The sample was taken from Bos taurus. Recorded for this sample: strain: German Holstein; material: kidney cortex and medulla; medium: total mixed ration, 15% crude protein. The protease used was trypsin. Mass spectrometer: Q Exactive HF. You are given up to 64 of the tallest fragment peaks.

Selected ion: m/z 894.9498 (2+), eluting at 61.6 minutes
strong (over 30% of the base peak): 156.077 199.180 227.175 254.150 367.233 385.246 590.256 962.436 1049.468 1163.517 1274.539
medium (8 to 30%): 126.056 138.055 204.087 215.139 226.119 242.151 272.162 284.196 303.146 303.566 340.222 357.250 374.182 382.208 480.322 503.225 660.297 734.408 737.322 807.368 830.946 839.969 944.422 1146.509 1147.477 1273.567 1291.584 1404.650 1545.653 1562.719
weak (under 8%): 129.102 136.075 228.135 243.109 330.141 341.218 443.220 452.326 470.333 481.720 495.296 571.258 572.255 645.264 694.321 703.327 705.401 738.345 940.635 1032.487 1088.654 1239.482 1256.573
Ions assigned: 156.08 (y_1 +H) | 303.15 (y_2 +F) | 374.18 (y_3 +A) | 503.23 (y_4 +E) | 590.26 (y_5 +S) | 737.32 (y_6 +F) | 962.44 (y_8 +PQ) | 481.72 (y_8²⁺) | 1049.47 (y_9 +S) | 1163.52 (y_10 +N) | 1291.58 (y_11 +Q) | 1404.65 (y_12 +L) | 1562.72 (y_14 +GT) | 227.18 (b_2 +II) | 284.20 (b_3 +G) | 385.25 (b_4 +T) | 944.42 (y_8-H2O) | 1273.57 (y_11-H2O) | 1274.54 (y_11-NH3) | 694.32 (y_12-NH3²⁺) | 367.23 (b_4-H2O) | 480.32 (b_5-H2O) | 199.18 (a_2) | 357.25 (a_4) | 215.14 (int(TL)) | 226.12 (int(PQ)) | 242.15 (int(LQ)) | 243.11 (int(QN)) | 254.15 (int(IGT-H2O)) | 272.16 (int(IGT)) | 330.14 (int(QNS)) | 660.30 (int(PQFSEA))
Candidate: IIGTLQNSPQFSEAFH - 99%
Mods: none; Error: +0.4 ppm; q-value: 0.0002; Protein match: Neprilysin (MME, E1BPL8); Protein positions: 719-734; Observed mass: 1787.885 Da; Residues whose order the peaks leave open: P9-Q10